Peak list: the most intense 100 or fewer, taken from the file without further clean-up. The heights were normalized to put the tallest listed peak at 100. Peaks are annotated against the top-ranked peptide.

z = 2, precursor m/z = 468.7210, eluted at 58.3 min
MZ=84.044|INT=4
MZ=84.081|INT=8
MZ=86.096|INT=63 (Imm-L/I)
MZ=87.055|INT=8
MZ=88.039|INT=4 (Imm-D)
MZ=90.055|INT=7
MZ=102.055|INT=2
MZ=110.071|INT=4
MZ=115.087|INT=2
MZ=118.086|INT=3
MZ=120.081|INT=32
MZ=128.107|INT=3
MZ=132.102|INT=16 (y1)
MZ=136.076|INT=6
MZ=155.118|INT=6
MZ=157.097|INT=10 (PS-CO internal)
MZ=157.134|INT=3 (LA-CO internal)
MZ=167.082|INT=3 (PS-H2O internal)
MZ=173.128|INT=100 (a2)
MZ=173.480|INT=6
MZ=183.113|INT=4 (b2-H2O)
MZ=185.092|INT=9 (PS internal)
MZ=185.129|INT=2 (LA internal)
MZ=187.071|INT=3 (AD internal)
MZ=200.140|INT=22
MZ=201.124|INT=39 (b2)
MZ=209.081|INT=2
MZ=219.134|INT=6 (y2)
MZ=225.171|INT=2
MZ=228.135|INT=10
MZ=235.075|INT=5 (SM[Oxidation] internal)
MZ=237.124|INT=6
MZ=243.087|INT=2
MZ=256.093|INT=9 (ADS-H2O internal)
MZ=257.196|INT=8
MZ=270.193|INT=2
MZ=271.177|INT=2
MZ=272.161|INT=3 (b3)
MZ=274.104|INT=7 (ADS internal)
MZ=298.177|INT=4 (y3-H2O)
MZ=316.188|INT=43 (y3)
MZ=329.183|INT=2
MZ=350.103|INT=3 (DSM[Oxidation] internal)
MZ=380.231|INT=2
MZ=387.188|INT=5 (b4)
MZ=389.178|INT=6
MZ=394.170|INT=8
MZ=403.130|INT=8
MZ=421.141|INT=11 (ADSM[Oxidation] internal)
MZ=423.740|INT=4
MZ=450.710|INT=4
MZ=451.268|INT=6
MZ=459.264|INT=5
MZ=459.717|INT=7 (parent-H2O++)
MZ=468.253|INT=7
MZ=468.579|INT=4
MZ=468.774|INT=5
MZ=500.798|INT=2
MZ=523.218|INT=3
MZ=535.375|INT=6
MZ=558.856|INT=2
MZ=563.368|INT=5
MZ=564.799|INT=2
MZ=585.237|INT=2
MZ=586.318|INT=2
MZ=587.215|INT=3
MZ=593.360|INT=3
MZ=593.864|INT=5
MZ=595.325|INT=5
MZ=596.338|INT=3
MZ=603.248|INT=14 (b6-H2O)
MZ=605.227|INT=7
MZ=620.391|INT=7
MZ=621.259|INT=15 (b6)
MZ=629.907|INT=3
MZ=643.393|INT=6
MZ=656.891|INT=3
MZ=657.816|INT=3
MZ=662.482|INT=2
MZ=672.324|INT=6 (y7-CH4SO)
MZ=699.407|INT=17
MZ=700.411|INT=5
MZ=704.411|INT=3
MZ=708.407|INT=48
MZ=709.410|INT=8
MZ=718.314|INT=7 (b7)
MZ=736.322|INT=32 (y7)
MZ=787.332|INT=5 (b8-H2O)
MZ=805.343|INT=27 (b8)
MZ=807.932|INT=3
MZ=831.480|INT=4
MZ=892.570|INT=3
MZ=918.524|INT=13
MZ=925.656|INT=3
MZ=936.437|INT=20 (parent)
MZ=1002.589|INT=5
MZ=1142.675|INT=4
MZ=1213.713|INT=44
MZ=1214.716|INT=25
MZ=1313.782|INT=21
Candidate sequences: {"SLADSM[Oxidation]PSL": "99%"}
PTMs: oxidation on M6
Elemental formula: C38H65N9O16S
Mass error: +0.5 ppm
Explained intensity: 50%
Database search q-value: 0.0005
Source protein: F-box/WD repeat-containing protein 1A (BTRC, Q9Y297)
Organism: Homo sapiens
Observed mass: 935.427 Da

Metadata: Sample origin: Homo sapiens. Recorded for this sample: run type: fraction series; strain: SK-N-MC expressing HLA-A*02:01; material: cells; health: Ewing sarcoma; treatment: untreated; extract: HLA class I peptides (bb7.2 immunoprecipitation); fraction: 2. Digestion protocol: none (no protease). Spectrometer: Orbitrap Fusion.